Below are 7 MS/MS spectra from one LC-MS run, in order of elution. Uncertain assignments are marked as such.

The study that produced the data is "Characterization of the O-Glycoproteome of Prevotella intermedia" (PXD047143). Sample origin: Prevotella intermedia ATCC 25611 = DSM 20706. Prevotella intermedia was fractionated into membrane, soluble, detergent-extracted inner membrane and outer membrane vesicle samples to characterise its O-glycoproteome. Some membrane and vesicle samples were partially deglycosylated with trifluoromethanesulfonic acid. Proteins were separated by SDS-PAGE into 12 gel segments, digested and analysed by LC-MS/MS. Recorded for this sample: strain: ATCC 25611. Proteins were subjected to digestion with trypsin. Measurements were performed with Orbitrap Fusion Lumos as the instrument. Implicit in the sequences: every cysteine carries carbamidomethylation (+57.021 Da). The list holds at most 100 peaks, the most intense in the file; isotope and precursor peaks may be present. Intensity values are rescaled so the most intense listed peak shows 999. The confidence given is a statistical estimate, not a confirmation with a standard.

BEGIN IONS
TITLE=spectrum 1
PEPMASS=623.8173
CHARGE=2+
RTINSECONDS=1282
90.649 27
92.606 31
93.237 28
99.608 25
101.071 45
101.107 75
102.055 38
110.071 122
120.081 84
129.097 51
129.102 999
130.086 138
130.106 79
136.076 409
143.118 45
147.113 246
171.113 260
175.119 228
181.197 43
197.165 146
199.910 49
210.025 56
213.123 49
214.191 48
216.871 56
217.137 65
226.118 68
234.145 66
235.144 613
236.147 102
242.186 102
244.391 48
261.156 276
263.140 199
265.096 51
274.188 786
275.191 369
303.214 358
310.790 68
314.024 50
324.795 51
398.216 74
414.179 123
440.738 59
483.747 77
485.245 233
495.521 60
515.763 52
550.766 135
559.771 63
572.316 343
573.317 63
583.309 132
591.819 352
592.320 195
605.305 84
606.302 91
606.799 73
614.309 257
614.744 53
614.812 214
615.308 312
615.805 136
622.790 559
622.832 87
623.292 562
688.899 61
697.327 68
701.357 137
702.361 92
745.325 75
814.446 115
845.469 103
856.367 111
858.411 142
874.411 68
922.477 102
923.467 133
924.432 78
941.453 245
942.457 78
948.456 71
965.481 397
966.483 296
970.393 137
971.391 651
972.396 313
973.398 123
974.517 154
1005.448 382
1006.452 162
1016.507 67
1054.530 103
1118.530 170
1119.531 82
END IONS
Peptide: KIM[Oxidation]LMESHNK, probability 95%
Calculated mass: 1245.6210 Da
Mass error: -0.7 ppm
Precursor neutral mass: 1245.620 Da
Matched peaks:
129.10	y1-H2O
1005.45	y8
591.82	parent-CH4SO^2
615.31	parent-NH3^2
261.16	y2
147.11	y1
941.45	y8-CH4SO
485.25	y4
592.32	parent-CH4SO^2 isotope
1118.53	y9
1006.45	y8 isotope
858.41	y7
130.09	y1-NH3
615.81	parent-NH3^2 isotope
550.77	b9^2
110.07	immonium H
1054.53	y9-CH4SO
922.48	b8-CH4SO
242.19	b2
1119.53	y9 isotope
130.11	y1-H2O isotope
942.46	y8-CH4SO isotope
101.11	a1
745.33	y6
398.22	y3
559.77	y9^2
214.19	a2
102.06	immonium E

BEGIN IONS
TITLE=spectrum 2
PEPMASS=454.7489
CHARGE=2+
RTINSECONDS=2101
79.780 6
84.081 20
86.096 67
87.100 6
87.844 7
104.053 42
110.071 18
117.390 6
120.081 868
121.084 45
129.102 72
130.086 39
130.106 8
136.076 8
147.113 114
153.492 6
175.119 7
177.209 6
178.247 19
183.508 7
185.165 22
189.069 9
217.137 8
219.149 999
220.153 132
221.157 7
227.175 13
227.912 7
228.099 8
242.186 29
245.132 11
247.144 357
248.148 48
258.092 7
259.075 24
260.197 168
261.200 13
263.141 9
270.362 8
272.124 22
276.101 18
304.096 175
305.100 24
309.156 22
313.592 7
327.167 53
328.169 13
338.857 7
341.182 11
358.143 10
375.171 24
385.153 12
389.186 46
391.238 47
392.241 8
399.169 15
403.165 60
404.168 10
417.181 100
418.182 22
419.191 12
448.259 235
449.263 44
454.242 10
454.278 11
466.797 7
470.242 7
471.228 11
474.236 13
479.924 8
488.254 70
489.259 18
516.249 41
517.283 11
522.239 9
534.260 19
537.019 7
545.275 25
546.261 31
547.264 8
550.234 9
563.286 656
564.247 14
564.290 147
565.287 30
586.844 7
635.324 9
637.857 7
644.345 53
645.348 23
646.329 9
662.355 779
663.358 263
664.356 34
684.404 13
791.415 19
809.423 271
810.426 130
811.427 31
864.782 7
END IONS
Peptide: VFVN[Deamidated]GMLK, probability 99%
Calculated mass: 907.4837 Da
Mass error: -0.5 ppm
Precursor neutral mass: 907.483 Da
Matched peaks:
219.15	a2
120.08	immonium F
662.36	y6
563.29	y5
247.14	b2
809.42	y7
663.36	y6 isotope
448.26	y4
304.10	internal N[Deamidated]GM
260.20	y2
564.29	y5 isotope
220.15	a2 isotope
810.43	y7 isotope
147.11	y1
417.18	internal N[Deamidated]GML
129.10	y1-H2O
86.10	immonium L/I
403.17	internal VN[Deamidated]GM
248.15	b2 isotope
391.24	y3
121.08	immonium F isotope
449.26	y4 isotope
104.05	immonium M
130.09	y1-NH3
664.36	y6 2nd isotope
546.26	y5-NH3
811.43	y7 2nd isotope
242.19	y2-H2O
305.10	internal N[Deamidated]GM isotope
418.18	internal N[Deamidated]GML isotope
272.12	internal VN[Deamidated]G
84.08	immonium K-NH3
261.20	y2 isotope
419.19	internal FVN[Deamidated]G
245.13	internal ML
404.17	internal VN[Deamidated]GM isotope
189.07	internal GM
547.26	y5-NH3 isotope
392.24	y3 isotope
217.14	internal ML-CO
130.11	y1-H2O isotope
221.16	a2 2nd isotope
87.10	immonium L/I isotope

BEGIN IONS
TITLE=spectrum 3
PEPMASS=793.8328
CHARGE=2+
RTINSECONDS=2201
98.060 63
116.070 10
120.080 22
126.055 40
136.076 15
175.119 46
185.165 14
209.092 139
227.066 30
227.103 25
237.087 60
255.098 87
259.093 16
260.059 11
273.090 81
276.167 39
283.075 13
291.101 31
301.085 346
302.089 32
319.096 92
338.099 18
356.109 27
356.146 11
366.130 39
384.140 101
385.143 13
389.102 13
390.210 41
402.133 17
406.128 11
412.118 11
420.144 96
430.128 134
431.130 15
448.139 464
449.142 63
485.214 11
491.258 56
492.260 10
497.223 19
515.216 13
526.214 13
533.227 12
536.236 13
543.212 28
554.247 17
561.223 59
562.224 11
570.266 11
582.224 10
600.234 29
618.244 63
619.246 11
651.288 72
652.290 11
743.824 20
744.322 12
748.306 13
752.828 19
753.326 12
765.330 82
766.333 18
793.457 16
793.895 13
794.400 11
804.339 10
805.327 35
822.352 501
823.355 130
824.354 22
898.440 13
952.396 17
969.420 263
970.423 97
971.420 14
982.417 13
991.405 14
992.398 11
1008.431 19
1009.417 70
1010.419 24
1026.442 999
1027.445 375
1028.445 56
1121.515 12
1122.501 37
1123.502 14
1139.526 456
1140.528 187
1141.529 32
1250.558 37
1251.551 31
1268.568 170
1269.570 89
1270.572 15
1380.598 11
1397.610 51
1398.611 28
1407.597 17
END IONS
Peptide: [Acetyl]-M[Oxidation]EELGFGNCTNTR, probability 90%
Calculated mass: 1585.6501 Da
Mass error: +0.6 ppm
Precursor neutral mass: 1585.651 Da
Matched peaks:
1026.44	y9
822.35	y7
448.14	b3
1139.53	y10
1027.45	y9 isotope
301.09	b2-H2O
969.42	y8
1140.53	y10 isotope
1268.57	y11
430.13	b3-H2O
823.36	y7 isotope
384.14	b3-CH4SO
970.42	y8 isotope
420.14	a3
319.10	b2
1269.57	y11 isotope
255.10	b2-CH4SO
765.33	y6
651.29	y5
1009.42	y9-NH3
618.24	b5
449.14	b3 isotope
561.22	b4
1028.45	y9 2nd isotope
491.26	y4
1397.61	y12
175.12	y1
390.21	y3
276.17	y2
1250.56	y11-H2O
1122.50	y10-NH3
805.33	y7-NH3
302.09	b2-H2O isotope
1141.53	y10 2nd isotope
291.10	a2
1251.55	y11-H2O isotope
600.23	b5-H2O
543.21	b4-H2O
1398.61	y12 isotope
1010.42	y9-NH3 isotope
120.08	immonium F
824.35	y7 2nd isotope
497.22	b4-CH4SO
1008.43	y9-H2O
766.33	y6 isotope
554.25	b5-CH4SO
952.40	y8-NH3
259.09	internal EE
431.13	b3-H2O isotope
1270.57	y11 2nd isotope
971.42	y8 2nd isotope
1123.50	y10-NH3 isotope
385.14	b3-CH4SO isotope
748.31	y6-NH3
1121.52	y10-H2O
533.23	a4
570.27	y10^2
652.29	y5 isotope
485.21	y8^2
619.25	b5 isotope
562.22	b4 isotope
492.26	y4 isotope

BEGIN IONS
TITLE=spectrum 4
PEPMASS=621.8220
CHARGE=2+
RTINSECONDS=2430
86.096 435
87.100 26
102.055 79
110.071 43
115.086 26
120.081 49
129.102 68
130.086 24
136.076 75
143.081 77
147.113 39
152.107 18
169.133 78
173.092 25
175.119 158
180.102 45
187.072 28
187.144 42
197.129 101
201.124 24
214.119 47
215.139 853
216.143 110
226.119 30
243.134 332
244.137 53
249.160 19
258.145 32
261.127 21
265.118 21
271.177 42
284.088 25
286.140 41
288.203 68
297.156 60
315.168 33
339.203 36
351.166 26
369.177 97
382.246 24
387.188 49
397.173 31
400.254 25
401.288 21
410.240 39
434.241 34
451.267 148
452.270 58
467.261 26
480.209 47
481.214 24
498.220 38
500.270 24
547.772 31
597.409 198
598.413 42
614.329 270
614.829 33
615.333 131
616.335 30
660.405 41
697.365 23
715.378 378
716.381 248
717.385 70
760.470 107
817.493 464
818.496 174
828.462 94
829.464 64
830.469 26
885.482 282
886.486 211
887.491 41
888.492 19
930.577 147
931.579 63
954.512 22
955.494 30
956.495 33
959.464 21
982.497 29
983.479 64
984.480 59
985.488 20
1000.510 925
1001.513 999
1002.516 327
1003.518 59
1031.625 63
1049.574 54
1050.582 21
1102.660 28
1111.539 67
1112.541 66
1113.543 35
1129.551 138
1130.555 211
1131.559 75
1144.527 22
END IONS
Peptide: LEN[Deamidated]GLTYYIR, probability 99%
Calculated mass: 1241.6292 Da
Mass error: +0.2 ppm
Precursor neutral mass: 1241.629 Da
Matched peaks:
1001.51	y8 isotope
1000.51	y8
215.14	a2
86.10	immonium L/I
715.38	y5
243.13	b2
1002.52	y8 2nd isotope
885.48	y7
614.33	y4
716.38	y5 isotope
886.49	y7 isotope
175.12	y1
451.27	y3
1129.55	y9
615.33	y4 isotope
216.14	a2 isotope
828.46	y6
102.06	immonium E
136.08	immonium Y
717.39	y5 2nd isotope
288.20	y2
1111.54	y9-H2O
1112.54	y9-H2O isotope
983.48	y8-NH3
829.46	y6 isotope
1003.52	y8 3rd isotope
984.48	y8-NH3 isotope
452.27	y3 isotope
244.14	b2 isotope
387.19	internal N[Deamidated]GLT
271.18	y2-NH3
286.14	internal N[Deamidated]GL
887.49	y7 2nd isotope
1113.54	y9-H2O 2nd isotope
434.24	y3-NH3
397.17	b4-H2O
616.34	y4 2nd isotope
982.50	y8-H2O
87.10	immonium L/I isotope
830.47	y6 2nd isotope
697.37	y5-H2O
265.12	internal TY
985.49	y8-NH3 2nd isotope
888.49	y7 3rd isotope

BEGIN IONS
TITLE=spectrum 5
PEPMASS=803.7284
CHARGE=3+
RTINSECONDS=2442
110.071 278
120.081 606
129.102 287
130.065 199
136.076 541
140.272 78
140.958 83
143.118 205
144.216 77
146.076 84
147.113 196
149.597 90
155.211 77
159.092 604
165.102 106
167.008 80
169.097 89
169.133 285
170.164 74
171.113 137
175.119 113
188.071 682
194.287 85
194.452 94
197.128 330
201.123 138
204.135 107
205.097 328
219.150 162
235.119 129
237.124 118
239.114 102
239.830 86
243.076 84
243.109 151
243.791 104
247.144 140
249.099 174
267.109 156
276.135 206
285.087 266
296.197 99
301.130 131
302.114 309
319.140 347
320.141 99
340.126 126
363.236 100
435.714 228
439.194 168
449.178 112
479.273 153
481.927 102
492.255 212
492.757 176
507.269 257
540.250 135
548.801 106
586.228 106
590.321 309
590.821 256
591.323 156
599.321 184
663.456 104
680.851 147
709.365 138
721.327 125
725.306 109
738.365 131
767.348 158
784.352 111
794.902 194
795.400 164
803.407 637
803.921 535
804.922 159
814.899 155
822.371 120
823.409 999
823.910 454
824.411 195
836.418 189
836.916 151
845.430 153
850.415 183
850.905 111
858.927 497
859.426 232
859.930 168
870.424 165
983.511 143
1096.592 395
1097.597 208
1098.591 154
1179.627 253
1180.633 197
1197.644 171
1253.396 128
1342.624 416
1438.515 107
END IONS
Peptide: AVAQHPHELITYGGNGAVFQNW, probability 99%
Calculated mass: 2408.1662 Da
Mass error: -1.2 ppm
Precursor neutral mass: 2408.163 Da
Matched peaks:
823.41	b16^2
120.08	immonium F
159.09	immonium W
136.08	immonium Y
858.93	b17^2
823.91	b16^2 isotope
1096.59	b10
319.14	y2
205.10	y1
302.11	y2-NH3
590.32	b11-H2O^2
110.07	immonium H
507.27	b5
590.82	b11-H2O^2 isotope
1179.63	b11-H2O
859.43	b17^2 isotope
435.71	b8^2
492.26	b9^2
1097.60	b10 isotope
276.14	internal FQ
143.12	a2
1180.63	b11-H2O isotope
824.41	b16^2 2nd isotope
794.90	b15^2
599.32	b11^2
850.42	b17-NH3^2
492.76	b9^2 isotope
249.10	internal HE-H2O
1197.64	b11
859.93	b17^2 2nd isotope
870.42	b8
795.40	b15^2 isotope
219.15	internal VF-CO
267.11	internal HE
591.32	b11-H2O^2 2nd isotope
814.90	b16-NH3^2
1098.59	b10 2nd isotope
479.27	a5
243.11	internal QN
680.85	b12^2
983.51	b9
247.14	internal VF
709.37	b13^2
171.11	b2
301.13	y2-H2O
235.12	internal HP
548.80	b10^2
239.11	internal HE-CO
320.14	y2 isotope

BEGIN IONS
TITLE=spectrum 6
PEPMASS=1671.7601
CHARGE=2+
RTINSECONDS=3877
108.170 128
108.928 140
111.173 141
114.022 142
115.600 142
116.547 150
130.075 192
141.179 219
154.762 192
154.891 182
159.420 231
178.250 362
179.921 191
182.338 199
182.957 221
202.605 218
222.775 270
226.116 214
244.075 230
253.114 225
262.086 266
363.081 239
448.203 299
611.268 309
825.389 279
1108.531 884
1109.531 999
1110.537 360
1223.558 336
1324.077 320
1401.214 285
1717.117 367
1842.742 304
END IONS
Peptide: CTITESFETYAPFLTDEIDPWTLYDADK at M+1, probability 60%
Precursor neutral mass: 3341.506 Da (M+1 peak)
Matched peaks:
1109.53	y9 isotope
1108.53	y9
1110.54	y9 2nd isotope
1223.56	y10
611.27	y5
448.20	y4
262.09	b2
244.08	b2-H2O

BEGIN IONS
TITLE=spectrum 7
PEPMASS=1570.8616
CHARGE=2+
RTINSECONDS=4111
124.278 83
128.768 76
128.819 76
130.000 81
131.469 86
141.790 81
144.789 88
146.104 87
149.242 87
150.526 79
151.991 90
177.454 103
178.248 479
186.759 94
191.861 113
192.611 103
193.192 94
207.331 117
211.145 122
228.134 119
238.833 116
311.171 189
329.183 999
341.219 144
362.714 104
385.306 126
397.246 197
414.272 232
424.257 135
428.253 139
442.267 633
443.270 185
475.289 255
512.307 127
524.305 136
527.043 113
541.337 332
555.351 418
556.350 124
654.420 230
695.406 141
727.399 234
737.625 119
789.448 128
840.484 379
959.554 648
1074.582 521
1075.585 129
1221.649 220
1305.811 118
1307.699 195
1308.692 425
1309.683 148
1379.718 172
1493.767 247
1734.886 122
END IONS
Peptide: ITNLIVGELPLLEELNASFN[Deamidated]GLNSINLTK, probability 90%
Calculated mass: 3139.7016 Da
Mass error: +2.2 ppm
Precursor neutral mass: 3139.709 Da
Matched peaks:
329.18	b3
959.55	y9
442.27	b4
1074.58	y10
1308.69	y12
555.35	b5
840.48	b8
475.29	y4
1493.77	y14
414.27	a4
654.42	b6
1221.65	y11
311.17	b3-H2O
443.27	b4 isotope
1379.72	y13
341.22	internal NLI
428.25	internal LNSI
424.26	b4-H2O
1075.59	y10 isotope
789.45	y7
556.35	b5 isotope
211.15	internal LP
228.13	internal NL